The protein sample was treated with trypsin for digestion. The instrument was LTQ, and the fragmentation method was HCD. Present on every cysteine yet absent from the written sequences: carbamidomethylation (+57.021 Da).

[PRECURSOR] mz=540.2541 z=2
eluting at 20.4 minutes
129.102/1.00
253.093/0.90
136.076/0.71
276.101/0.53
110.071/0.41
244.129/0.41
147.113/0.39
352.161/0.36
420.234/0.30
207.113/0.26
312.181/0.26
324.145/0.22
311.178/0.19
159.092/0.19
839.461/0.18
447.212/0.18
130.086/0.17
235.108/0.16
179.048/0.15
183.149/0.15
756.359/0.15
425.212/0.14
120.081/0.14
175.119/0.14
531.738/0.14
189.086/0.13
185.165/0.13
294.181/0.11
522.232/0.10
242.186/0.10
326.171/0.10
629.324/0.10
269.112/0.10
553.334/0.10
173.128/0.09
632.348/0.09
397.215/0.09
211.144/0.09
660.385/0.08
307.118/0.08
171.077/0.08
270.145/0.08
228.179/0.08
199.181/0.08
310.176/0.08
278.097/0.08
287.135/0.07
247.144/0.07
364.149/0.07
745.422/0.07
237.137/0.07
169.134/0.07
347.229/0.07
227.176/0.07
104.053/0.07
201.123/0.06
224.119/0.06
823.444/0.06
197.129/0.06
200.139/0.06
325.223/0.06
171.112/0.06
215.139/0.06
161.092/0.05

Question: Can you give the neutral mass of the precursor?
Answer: The expression (m/z − 1.00728) × 2 evaluates to 1078.494 Da.

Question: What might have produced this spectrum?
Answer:
1) WHMYDTVK (very strong, 98%)

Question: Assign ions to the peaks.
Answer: {"129.10": "y(1)-H2O", "136.08": "imm(Y)", "110.07": "imm(H)", "147.11": "y(1)", "324.15": "b(2)", "159.09": "imm(W)", "447.21": "y(7)++", "130.09": "y(1)-NH3", "756.36": "y(6)", "531.74": "prec-NH3++", "347.23": "y(3)", "104.05": "imm(M)"}